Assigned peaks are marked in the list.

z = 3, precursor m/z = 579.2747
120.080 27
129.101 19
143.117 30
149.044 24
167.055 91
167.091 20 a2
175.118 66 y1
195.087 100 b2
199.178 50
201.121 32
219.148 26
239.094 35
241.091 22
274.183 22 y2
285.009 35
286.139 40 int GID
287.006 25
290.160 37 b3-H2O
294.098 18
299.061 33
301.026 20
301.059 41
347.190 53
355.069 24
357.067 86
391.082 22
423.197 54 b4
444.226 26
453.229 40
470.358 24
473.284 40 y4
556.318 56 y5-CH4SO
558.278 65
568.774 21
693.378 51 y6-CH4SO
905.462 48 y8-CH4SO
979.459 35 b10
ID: HGIDLSGSPDHM[Oxidation]QAVR (0.90)
Modified residues: oxidation on M12
Molecular formula: C71H114N24O25S
Precursor error: -4.9 ppm
Share of listed intensity explained: 39%
Bonds covered: 6 of 15
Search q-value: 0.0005
From protein: Chaperone protein DnaK (dnaK, A0A0K2GIK4)
Order not fixed by the main ion series: H1-G2, I3-D4, L5-D10, H11-M12, Q13-A14

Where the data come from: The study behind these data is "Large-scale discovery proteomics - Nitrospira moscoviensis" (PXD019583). The sample was obtained from Nitrospira moscoviensis. Experimental condition: run type: fraction series; strain: M-1; genome: NZ_CP011801.1; material: cells; medium: NOB mineral salts medium with nitrite; setting: membrane bioreactor, steady state; extract: soluble protein fraction, high pH reversed-phase fractionated; fraction: high pH fraction 4. Proteolysis: trypsin. The spectra were recorded on Q Exactive.